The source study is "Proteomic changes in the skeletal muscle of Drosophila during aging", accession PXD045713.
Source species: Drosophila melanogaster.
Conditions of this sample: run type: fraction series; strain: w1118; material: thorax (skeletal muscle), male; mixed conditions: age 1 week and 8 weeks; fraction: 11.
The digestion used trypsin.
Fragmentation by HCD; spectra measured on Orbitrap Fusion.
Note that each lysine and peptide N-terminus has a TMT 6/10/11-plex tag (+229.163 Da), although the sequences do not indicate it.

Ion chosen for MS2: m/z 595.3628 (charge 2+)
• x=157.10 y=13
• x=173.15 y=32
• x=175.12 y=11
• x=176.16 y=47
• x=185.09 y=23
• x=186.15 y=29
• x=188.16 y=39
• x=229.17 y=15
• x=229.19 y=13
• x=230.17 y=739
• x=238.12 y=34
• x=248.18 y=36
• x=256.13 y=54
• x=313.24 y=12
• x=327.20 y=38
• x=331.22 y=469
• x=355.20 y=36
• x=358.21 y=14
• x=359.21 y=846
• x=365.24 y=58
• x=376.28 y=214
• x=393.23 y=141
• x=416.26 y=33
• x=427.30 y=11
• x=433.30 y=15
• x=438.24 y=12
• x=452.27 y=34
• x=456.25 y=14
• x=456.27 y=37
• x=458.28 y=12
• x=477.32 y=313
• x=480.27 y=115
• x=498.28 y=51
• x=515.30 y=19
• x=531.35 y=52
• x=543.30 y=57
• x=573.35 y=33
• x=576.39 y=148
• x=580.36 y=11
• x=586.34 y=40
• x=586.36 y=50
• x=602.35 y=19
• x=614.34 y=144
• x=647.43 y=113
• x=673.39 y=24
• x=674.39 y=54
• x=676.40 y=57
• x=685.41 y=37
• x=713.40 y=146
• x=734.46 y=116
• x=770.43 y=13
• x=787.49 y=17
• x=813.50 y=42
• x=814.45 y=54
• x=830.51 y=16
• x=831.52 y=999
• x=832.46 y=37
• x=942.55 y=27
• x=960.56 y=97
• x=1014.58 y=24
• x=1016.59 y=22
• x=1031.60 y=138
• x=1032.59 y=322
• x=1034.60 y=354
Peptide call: EPSAVTK
ID confidence: secure
PTMs: only the fixed ones | Monoisotopic mass: 1188.7120 Da | Matched intensity: 70% | Backbone bonds with an ion: 6 of 6 | Taxon: Drosophila melanogaster | Precursor neutral mass: 1188.711 Da
Ion assignments: [(157.10, "internal PS-CO"), (185.09, "internal PS"), (230.17, "cleaved tag"), (238.12, "internal PSA-H2O"), (256.13, "internal PSA"), (331.22, "a1"), (355.20, "internal PSAV"), (359.21, "b1"), (376.28, "y1"), (416.26, "y6^2+"), (456.25, "internal PSAVT"), (456.27, "b2"), (477.32, "y2"), (515.30, "a3"), (543.30, "b3"), (576.39, "y3"), (586.34, "a4"), (586.36, "prec-H2O^2+"), (614.34, "b4"), (647.43, "y4"), (685.41, "a5"), (713.40, "b5"), (734.46, "y5"), (813.50, "y6-H2O"), (814.45, "b6"), (831.52, "y6")]